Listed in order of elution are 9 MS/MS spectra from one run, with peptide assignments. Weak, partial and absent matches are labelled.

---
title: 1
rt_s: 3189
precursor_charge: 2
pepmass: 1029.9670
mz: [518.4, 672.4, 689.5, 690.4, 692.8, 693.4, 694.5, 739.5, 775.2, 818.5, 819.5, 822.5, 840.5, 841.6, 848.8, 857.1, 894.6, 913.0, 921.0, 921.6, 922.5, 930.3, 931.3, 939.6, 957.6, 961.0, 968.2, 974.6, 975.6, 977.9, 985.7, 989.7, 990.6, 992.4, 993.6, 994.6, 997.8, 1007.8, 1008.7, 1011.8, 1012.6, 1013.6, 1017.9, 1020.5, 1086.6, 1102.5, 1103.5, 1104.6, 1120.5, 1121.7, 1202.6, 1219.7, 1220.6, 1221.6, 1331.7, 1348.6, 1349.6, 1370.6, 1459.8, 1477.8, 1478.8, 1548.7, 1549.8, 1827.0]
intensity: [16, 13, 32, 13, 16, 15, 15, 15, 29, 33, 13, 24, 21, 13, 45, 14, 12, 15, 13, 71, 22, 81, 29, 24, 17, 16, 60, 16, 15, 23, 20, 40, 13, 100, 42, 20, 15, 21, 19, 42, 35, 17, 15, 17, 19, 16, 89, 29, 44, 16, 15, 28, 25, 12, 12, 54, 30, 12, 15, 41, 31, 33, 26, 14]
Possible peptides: {"TVYFAEEVQC[+71.0371]EGNSFHK": 0.90}
Identified fragments: 518.4 = y(4) | 689.5 = y(6) | 818.5 = y(7) | 992.4 = y(8) | 1120.5 = y(9) | 1219.7 = y(10) | 1348.6 = y(11) | 1477.8 = y(12) | 739.5 = y(12)++ | 1548.7 = y(13) | 775.2 = y(13)++ | 848.8 = y(14)++ | 930.3 = y(15)++ | 840.5 = b(7) | 939.6 = b(8) | 1370.6 = b(11) | 672.4 = y(6)-NH3 | 974.6 = y(8)-H2O | 1102.5 = y(9)-H2O | 1202.6 = y(10)-NH3 | 1331.7 = y(11)-NH3 | 1459.8 = y(12)-H2O | 693.4 = b(6)-H2O | 822.5 = b(7)-H2O | 921.6 = b(8)-H2O | 690.4 = y(6) iso1 | 819.5 = y(7) iso1 | 841.6 = b(7) iso1 | 922.5 = b(8)-H2O iso1 | 993.6 = y(8) iso1 | 1121.7 = y(9) iso1 | 1220.6 = y(10) iso1 | 1349.6 = y(11) iso1 | 1478.8 = y(12) iso1 | 1549.8 = y(13) iso1

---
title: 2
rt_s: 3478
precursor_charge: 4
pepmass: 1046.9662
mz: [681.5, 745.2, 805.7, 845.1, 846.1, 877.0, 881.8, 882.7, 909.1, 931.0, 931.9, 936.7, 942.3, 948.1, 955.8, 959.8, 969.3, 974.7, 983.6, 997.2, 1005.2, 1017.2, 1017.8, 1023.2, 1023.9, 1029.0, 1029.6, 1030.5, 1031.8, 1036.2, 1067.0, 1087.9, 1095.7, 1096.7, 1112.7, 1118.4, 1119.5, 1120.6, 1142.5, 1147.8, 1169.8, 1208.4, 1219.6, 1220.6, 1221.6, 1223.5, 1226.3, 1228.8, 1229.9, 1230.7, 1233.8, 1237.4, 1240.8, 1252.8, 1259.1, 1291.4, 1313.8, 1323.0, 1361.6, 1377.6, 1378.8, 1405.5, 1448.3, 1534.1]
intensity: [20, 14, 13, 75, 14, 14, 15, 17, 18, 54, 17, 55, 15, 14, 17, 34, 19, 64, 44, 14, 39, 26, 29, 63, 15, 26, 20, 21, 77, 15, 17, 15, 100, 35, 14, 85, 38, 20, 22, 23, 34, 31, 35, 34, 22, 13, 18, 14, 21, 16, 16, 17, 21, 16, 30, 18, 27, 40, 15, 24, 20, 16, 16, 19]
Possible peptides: {"NPHVQQAAQNAAMGAAQGAMNQPQTQYSATPNYTYSNEM picked at isotope +1": 0.20, "NPHVQQAAQNAAMGAAQGAMN[+0.9840]QPQTQYSATPNYTYSNEM": 0.20, "NPHVQQAAQNAAMGAAQGAMNQ[+0.9840]PQTQYSATPNYTYSNEM": 0.10, "NPHVQQAAQNAAMGAAQGAMNQPQ[+0.9840]TQYSATPNYTYSNEM": 0.10}
Identified fragments (top candidate): 1118.4 = y(9) | 1219.6 = y(10) | 1377.6 = y(12) | 1361.6 = b(13) | 681.5 = b(13)++ | 845.1 = b(17)++ | 909.1 = b(19)++ | 974.7 = b(20)++ | 1031.8 = b(21)++ | 1095.7 = b(22)++ | 1208.4 = b(24)++ | 1323.0 = b(26)++ | 1534.1 = b(30)++ | 1313.8 = b(26)-H2O++ | 1119.5 = y(9) iso1 | 1378.8 = y(12) iso1

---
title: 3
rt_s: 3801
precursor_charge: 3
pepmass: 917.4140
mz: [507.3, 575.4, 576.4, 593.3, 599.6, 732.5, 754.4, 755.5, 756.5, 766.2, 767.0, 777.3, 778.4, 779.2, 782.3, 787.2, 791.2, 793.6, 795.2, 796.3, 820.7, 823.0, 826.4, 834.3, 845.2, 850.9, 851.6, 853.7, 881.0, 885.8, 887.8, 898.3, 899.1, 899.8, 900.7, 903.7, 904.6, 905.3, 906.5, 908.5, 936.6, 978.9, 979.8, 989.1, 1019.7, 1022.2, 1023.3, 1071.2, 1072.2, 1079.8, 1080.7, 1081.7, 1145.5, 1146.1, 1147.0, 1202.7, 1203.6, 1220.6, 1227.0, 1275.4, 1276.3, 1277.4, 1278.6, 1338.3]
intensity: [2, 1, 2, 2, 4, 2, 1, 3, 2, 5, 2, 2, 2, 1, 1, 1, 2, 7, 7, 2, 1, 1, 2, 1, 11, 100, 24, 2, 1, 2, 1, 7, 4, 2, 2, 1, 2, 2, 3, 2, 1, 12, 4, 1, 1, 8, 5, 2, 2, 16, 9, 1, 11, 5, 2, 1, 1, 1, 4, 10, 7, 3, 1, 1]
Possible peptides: {"SNPYMDSPQSIGFQATISAPHMHAY": 0.90}
Identified fragments: 826.4 = y(7) | 978.9 = y(18)++ | 1022.2 = y(19)++ | 1079.8 = y(20)++ | 1145.5 = y(21)++ | 1275.4 = y(23)++ | 850.9 = y(23)+++ | 593.3 = b(5) | 795.2 = b(7) | 796.3 = b(7) iso1

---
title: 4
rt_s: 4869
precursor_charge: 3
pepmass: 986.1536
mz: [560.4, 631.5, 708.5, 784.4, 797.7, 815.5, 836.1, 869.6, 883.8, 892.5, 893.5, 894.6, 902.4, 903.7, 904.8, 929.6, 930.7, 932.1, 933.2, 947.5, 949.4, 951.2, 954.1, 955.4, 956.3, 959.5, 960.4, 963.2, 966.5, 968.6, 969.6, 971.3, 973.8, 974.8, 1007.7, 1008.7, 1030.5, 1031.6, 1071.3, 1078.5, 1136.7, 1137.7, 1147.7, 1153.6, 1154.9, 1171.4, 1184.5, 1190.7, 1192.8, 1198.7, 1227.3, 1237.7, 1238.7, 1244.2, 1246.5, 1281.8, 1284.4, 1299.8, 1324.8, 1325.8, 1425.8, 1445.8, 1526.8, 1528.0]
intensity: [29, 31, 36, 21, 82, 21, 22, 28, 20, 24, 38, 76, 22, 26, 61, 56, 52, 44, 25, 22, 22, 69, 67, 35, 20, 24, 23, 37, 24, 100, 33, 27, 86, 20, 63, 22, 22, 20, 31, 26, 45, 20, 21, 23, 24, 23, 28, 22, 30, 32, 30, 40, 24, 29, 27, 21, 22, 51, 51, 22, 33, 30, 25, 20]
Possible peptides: {"LLTMEINPDYAAITQQM[+15.9949]LDFAGLQDK picked at isotope +1": 0.85}
Identified fragments: 560.4 = y(5) | 631.5 = y(6) | 893.5 = y(8) | 1153.6 = y(10) | 1281.8 = y(11) | 883.8 = y(16)++ | 1071.3 = y(19)++ | 1184.5 = y(21)++ | 815.5 = b(7) | 1190.7 = b(10) | 1445.8 = b(13) | 902.4 = b(16)++ | 1198.7 = b(21)++ | 1227.3 = b(22)++ | 966.5 = b(17)-H2O++

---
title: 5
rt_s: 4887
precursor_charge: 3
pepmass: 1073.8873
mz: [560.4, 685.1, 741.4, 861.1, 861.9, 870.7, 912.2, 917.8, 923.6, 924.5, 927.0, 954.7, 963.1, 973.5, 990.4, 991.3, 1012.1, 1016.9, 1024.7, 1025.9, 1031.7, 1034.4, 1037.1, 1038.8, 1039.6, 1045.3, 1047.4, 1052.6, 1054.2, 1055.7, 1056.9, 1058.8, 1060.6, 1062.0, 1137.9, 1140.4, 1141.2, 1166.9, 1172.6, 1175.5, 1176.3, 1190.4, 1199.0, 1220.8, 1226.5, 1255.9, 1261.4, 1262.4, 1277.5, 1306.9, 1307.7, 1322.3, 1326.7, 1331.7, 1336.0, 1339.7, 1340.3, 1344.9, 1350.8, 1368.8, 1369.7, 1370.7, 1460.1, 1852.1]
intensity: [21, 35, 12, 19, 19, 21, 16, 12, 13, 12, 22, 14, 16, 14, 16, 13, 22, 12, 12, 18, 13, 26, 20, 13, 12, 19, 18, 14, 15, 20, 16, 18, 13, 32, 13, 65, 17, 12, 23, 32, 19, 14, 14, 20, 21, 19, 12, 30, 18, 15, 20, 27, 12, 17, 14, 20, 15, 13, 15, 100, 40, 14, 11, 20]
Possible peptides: {"EVTVLGVATAPTQVLSN[+0.9840]GIPVSNFTYSPDNK": 0.75, "EVTVLGVATAPTQ[+0.9840]VLSNGIPVSNFTYSPDNK": 0.10}
The site of the modification is ambiguous.
Identified fragments (top candidate): 560.4 = y(5) | 1172.6 = y(10) | 1368.8 = y(12) | 685.1 = y(12)++ | 741.4 = y(13)++ | 1140.4 = y(21)++ | 1175.5 = y(22)++ | 1226.5 = y(23)++ | 1339.7 = y(26)++ | 870.7 = b(9) | 1038.8 = b(11) | 1852.1 = b(19) | 1024.7 = b(21)++ | 1199.0 = b(24)++ | 1350.8 = y(12)-H2O | 923.6 = b(10)-H2O | 861.1 = b(18)-H2O++ | 917.8 = b(19)-H2O++ | 1369.7 = y(12) iso1

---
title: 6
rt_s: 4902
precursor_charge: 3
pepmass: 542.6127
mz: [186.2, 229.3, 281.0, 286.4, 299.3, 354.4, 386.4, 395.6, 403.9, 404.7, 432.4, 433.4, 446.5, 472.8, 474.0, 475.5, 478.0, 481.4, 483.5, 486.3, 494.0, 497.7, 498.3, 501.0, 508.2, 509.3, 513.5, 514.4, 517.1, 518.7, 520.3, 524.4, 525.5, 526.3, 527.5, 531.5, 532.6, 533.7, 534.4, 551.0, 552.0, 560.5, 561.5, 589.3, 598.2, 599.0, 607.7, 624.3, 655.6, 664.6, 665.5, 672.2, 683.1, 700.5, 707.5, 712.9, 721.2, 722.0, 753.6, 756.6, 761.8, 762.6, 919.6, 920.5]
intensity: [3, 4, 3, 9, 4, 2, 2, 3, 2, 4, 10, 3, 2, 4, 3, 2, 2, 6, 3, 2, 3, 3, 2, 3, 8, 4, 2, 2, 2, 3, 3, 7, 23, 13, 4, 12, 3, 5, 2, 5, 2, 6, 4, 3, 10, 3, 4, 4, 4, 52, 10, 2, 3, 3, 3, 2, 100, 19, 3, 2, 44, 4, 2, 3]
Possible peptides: {"NAINIEELFQGISR plus a sodium ion in place of a proton (+21.982 Da), site not determined": 0.90}
Identified fragments: 432.4 = y(4) | 560.5 = y(5) | 707.5 = y(6) | 475.5 = y(8)++ | 551.0 = y(9)++ | 664.6 = y(11)++ | 721.2 = y(12)++ | 756.6 = y(13)++ | 186.2 = b(2) | 299.3 = b(3) | 919.6 = b(8) | 598.2 = b(10)++ | 433.4 = y(4) iso1

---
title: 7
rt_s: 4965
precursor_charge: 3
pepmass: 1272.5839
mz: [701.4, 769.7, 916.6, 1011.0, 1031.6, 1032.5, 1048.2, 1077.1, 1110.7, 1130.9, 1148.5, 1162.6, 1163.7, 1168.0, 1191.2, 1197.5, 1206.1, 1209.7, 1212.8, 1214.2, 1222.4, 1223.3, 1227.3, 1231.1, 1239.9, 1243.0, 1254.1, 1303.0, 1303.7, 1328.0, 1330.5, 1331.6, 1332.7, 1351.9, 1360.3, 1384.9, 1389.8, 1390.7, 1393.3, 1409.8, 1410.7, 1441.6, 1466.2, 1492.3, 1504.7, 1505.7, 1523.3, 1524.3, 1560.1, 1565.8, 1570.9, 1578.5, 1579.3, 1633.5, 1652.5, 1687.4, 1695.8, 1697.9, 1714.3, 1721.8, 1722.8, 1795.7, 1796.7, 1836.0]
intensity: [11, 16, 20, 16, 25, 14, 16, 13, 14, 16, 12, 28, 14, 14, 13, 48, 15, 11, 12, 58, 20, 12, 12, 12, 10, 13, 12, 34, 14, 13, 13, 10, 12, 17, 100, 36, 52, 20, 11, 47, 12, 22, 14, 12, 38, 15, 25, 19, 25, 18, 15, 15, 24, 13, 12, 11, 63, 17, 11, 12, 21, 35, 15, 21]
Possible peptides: {"LISLSEQNLVDC[+57.0215]SHAQGNQGC[+57.0215]N[+0.9840]GGLMDFAFQYIK": 0.95}
Identified fragments: 916.6 = y(7) | 1031.6 = y(8) | 1162.6 = y(9) | 1332.7 = y(11) | 1389.8 = y(12) | 1504.7 = y(13) | 1721.8 = y(15) | 1011.0 = y(18)++ | 1110.7 = y(20)++ | 1303.0 = y(23)++ | 1360.3 = y(24)++ | 1409.8 = y(25)++ | 1466.2 = y(26)++ | 1523.3 = y(27)++ | 1795.7 = y(32)++ | 1197.5 = y(32)+++ | 1212.8 = b(11) | 1048.2 = b(19)++ | 1214.2 = b(22)++ | 1243.0 = b(23)++ | 1393.3 = b(26)++ | 1560.1 = b(29)++ | 1633.5 = b(30)++ | 1032.5 = y(8) iso1 | 1163.7 = y(9) iso1 | 1390.7 = y(12) iso1 | 1505.7 = y(13) iso1

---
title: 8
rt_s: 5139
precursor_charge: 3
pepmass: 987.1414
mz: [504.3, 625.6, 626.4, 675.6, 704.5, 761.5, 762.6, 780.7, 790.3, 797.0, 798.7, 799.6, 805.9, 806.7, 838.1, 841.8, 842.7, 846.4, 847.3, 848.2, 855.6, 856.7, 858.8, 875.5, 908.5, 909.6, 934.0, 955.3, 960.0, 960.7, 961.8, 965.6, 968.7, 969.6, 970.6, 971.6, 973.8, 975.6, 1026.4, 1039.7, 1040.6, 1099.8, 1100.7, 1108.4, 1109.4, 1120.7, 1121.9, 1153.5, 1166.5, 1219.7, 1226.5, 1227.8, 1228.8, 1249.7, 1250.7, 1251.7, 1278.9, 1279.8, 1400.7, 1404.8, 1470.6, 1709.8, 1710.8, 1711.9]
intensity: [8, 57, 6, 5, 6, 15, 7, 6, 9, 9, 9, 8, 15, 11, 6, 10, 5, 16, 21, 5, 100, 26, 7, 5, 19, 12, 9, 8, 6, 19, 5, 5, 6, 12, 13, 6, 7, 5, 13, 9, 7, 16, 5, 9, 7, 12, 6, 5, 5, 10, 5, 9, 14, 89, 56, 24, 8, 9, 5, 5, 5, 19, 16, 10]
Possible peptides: unidentified

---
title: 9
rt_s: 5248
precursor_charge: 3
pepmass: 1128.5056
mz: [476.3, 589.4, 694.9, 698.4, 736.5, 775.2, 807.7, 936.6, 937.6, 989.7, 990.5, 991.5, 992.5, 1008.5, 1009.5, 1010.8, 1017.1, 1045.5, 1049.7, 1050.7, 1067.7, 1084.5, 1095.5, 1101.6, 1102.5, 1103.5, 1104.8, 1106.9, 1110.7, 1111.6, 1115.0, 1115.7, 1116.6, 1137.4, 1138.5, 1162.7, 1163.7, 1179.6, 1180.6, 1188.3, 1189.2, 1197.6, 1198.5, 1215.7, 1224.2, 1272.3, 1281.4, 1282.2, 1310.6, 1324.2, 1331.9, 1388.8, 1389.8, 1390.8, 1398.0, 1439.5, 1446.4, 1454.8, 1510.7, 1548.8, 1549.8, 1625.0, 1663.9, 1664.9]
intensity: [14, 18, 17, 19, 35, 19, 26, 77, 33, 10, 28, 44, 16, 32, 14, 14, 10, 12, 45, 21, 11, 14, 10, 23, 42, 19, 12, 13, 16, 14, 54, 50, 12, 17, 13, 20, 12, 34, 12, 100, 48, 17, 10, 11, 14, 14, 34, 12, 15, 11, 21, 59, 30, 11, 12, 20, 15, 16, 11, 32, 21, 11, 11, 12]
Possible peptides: {"GFTDADNTWEPEEN[+0.9840]LDC[+57.0215]PELIEAFLNSQK": 0.40, "GFTDADNTWEPEENLDC[+57.0215]PELIEAFLNSQK picked at isotope +1": 0.35, "GFTDADN[+0.9840]TWEPEENLDC[+57.0215]PELIEAFLNSQK": 0.15}
Identified fragments (top candidate): 476.3 = y(4) | 589.4 = y(5) | 736.5 = y(6) | 807.7 = y(7) | 936.6 = y(8) | 1049.7 = y(9) | 1162.7 = y(10) | 1388.8 = y(12) | 1548.8 = y(13) | 775.2 = y(13)++ | 1663.9 = y(14) | 1281.4 = y(21)++ | 1008.5 = b(9) | 1137.4 = b(10) | 1454.8 = b(25)++ | 1179.6 = y(20)-H2O++ | 990.5 = b(9)-H2O | 991.5 = b(9)-NH3 | 989.7 = b(17)-H2O++ | 1102.5 = b(19)-H2O++ | 1215.7 = b(21)-H2O++ | 937.6 = y(8) iso1 | 992.5 = b(9)-NH3 iso1 | 1009.5 = b(9) iso1 | 1050.7 = y(9) iso1 | 1138.5 = b(10) iso1 | 1163.7 = y(10) iso1 | 1389.8 = y(12) iso1 | 1549.8 = y(13) iso1 | 1664.9 = y(14) iso1

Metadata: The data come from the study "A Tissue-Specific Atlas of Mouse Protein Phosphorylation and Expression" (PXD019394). This sample is of Mus musculus origin. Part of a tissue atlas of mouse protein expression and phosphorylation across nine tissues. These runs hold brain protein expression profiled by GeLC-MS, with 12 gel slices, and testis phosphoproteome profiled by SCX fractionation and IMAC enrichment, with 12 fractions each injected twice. Experimental condition: run type: fraction series; material: brain; extract: whole proteome, in-gel tryptic digest; fraction: 11. Proteolysis: trypsin. Acquired on LTQ Orbitrap with CID. Fragment tolerance: 0.5 m/z.